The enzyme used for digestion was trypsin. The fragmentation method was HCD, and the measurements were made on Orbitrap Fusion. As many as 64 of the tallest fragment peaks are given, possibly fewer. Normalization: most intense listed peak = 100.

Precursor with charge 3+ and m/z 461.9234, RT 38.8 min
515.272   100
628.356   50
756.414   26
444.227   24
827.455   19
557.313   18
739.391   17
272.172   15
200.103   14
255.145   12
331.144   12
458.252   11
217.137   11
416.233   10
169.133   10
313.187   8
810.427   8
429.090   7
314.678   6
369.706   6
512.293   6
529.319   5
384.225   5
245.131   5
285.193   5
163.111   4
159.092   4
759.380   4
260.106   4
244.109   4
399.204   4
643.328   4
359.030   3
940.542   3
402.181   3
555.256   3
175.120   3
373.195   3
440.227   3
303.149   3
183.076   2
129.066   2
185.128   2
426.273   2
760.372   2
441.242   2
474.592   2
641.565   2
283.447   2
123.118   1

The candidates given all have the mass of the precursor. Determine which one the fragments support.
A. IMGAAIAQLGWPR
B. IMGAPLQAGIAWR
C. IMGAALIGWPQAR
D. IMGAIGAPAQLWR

Option A: IMGAAIAQLGWPR. b and y ions matched in the spectrum: 13 for A, 3 for B, 7 for C and 3 for D.

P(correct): 99%
Identified fragments: 129.066 (internal GA), 159.092 (Imm-W), 175.120 (y1), 185.128 (internal AI), 200.103 (internal AQ), 217.137 (a2), 244.109 (internal GW), 245.131 (b2), 255.145 (y2-NH3), 260.106 (internal MGA), 272.172 (y2), 313.187 (internal IAQ), 314.678 (y5²⁺), 331.144 (internal MGAA), 373.195 (b4), 384.225 (internal AIAQ), 416.233 (a5), 426.273 (internal IAQL), 444.227 (b5), 458.252 (y3), 515.272 (y4), 529.319 (a6), 557.313 (b6), 628.356 (b7), 739.391 (b8-NH3), 756.414 (b8), 810.427 (y7-NH3), 827.455 (y7), 940.542 (y8)